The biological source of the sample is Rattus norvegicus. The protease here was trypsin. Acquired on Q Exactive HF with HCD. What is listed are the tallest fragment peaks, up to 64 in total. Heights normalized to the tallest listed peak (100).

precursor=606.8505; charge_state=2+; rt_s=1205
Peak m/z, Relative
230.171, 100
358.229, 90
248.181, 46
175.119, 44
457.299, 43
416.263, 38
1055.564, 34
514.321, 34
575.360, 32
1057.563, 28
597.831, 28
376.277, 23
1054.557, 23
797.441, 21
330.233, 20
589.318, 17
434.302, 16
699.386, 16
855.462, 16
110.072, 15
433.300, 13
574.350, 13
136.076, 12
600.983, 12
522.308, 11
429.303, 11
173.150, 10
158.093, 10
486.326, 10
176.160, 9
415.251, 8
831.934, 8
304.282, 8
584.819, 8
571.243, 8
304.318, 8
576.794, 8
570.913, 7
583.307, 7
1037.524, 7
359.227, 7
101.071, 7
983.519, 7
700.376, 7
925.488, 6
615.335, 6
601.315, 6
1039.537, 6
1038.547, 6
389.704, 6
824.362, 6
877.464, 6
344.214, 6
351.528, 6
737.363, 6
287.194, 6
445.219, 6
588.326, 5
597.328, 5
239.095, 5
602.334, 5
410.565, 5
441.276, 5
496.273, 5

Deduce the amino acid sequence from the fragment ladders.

Precursor record: m/z 606.8505 | charge 2+ | neutral mass 1211.686 Da.

y series, reading in from the C-terminus, initial value water plus a proton (19.018):
y1 175.119: +156.101 = R
y3 416.263: +241.144 = perhaps L/I + Q (order unknown)
y ion 602.334: +186.071 = perhaps W, or A + D, or E + G (order unknown)
y ion 699.386: +97.052 = P
y ion 855.462: +156.076 = perhaps G + V (order unknown)
The whole peptide (MH+) lies 357.23 above the last y ion, matching Q with the terminal +229.16

b series (read from the N-terminus; start 1.007, a proton):
b1 358.229: +357.222 = Q with the terminal +229.16
b2 415.251: +57.022 = G
b3 514.321: +99.070 = V
b ion 797.441: +283.120 = perhaps P + W (order unknown)
b ion 925.488: +128.047 = Q
Last b -> MH+ - H2O (whole peptide): 269.20 = perhaps L/I + R (order unknown)

Across the two ladders, b 925.488 to the complement of y 175.119: 113.09 = L/I

Sequence with mass gaps: (+229.16)-QGVP{186.071}QLR. I and L are not distinguished.

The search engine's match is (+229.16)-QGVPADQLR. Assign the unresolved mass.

186.071 Da is AD, whose residues add up to 186.064.
Its calculated mass is 1211.683 Da, and the precursor gives 1211.686.

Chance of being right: 99%
Annotated peaks: 101.071 (imm Q); 158.093 (y1-NH3+); 175.119 (y1+); 230.171 (tag ion); 330.233 (a1+); 358.229 (b1+); 415.251 (b2+); 416.263 (y3+); 486.326 (a3+); 514.321 (b3+); 602.334 (y5+); 699.386 (y6+); 797.441 (b6+); 855.462 (y8+); 925.488 (b7+)